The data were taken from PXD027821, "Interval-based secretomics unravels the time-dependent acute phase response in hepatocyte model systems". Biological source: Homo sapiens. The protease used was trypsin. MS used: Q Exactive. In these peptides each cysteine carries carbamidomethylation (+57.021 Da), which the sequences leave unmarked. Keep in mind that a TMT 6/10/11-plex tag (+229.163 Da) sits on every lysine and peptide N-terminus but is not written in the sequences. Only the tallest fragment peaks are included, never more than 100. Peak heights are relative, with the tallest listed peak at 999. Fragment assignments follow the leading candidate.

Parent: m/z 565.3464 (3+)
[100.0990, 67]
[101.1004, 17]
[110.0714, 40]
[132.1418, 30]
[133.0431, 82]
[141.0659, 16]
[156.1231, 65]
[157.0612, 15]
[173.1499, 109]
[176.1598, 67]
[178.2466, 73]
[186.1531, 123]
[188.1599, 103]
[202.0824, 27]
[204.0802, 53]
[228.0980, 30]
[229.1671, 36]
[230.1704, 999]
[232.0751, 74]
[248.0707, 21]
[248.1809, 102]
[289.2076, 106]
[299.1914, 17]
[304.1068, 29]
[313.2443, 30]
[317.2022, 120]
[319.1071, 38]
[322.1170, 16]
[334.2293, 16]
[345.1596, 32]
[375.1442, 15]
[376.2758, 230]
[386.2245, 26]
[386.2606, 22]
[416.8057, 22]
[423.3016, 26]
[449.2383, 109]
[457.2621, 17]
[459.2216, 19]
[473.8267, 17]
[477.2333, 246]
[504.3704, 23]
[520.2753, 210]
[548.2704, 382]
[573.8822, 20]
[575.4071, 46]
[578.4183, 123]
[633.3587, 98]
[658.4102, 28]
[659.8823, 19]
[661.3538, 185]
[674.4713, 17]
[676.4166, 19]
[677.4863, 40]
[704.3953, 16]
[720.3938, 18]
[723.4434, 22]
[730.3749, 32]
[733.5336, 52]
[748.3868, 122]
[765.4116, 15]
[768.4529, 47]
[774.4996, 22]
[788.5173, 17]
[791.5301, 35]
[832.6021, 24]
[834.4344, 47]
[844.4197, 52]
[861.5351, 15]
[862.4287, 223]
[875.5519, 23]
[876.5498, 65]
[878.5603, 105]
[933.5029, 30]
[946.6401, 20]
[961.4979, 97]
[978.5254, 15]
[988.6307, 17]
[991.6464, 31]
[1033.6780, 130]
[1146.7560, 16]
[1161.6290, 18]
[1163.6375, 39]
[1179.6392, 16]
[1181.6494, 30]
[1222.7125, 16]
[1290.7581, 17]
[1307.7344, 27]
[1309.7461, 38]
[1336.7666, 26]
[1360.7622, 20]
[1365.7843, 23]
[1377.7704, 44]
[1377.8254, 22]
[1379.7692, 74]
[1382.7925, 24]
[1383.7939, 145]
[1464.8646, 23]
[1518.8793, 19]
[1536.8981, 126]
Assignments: 376.2758 [y1], 733.5336 [y2], 832.6021 [y3], 416.8057 [y3 2+], 946.6401 [y4], 473.8267 [y4 2+], 1033.6780 [y5], 1146.7560 [y6], 573.8822 [y6 2+], 1377.8254 [y8], 317.2022 [b1], 477.2333 [b2], 548.2704 [b3], 661.3538 [b4], 748.3868 [b5], 862.4287 [b6], 961.4979 [b7], 659.8823 [b8 2+], 459.2216 [b2-H2O], 730.3749 [b5-H2O], 844.4197 [b6-H2O], 289.2076 [a1], 449.2383 [a2], 520.2753 [a3], 633.3587 [a4], 720.3938 [a5], 834.4344 [a6], 933.5029 [a7], 345.1596 [internal CAI], 658.4102 [internal SNVK], 133.0431 [Imm-C(cam)], 230.1704 [cleaved tag]
Leading candidate: SCAISNVKK 0.99
Monoisotopic mass: 1693.0165 Da
Error: +0.5 ppm
Explained intensity: 58%
Bond coverage: 8 of 8
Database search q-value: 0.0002
Protein: Cytosolic 10-formyltetrahydrofolate dehydrogenase (ALDH1L1, O75891)
Taxon: Homo sapiens
Precursor neutral mass: 1693.017 Da